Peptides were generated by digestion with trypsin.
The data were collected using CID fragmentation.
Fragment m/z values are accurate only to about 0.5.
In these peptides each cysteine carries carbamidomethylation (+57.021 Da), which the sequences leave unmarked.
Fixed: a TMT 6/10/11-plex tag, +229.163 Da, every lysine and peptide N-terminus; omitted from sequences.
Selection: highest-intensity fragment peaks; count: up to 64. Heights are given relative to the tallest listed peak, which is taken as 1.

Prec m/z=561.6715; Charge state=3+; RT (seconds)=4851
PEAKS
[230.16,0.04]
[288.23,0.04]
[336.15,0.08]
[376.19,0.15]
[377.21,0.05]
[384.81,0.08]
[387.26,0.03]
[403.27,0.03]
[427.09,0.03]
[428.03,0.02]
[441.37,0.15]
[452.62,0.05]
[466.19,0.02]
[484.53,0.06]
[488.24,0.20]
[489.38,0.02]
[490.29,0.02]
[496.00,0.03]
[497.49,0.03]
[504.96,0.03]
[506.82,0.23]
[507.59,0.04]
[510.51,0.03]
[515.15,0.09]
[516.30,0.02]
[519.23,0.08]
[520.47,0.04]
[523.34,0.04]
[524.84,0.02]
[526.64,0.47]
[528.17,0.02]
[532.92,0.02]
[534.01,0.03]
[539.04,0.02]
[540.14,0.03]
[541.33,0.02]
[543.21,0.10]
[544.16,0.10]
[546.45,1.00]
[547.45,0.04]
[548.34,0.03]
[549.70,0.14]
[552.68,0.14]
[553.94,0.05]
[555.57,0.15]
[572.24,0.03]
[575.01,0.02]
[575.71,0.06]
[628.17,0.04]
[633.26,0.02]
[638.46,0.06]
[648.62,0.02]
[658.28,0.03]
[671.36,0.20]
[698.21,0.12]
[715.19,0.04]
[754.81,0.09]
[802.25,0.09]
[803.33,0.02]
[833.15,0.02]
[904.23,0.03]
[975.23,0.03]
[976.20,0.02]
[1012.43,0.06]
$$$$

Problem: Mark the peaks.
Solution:
  387.26 y3
  515.15 y4
  628.17 y5
  802.25 y7
  1012.43 y9
  506.82 y9^2
  543.21 b3
  671.36 b4
  336.15 b4^2
  384.81 b5^2
  441.37 b6^2
  528.17 b8^2
  698.21 b11^2
  754.81 b12^2
  519.23 b8-18^2
  555.57 p-18^3
  516.30 y4 iso1
  803.33 y7 iso1

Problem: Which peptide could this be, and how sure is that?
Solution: EALQPLSSLQVLR (0.99)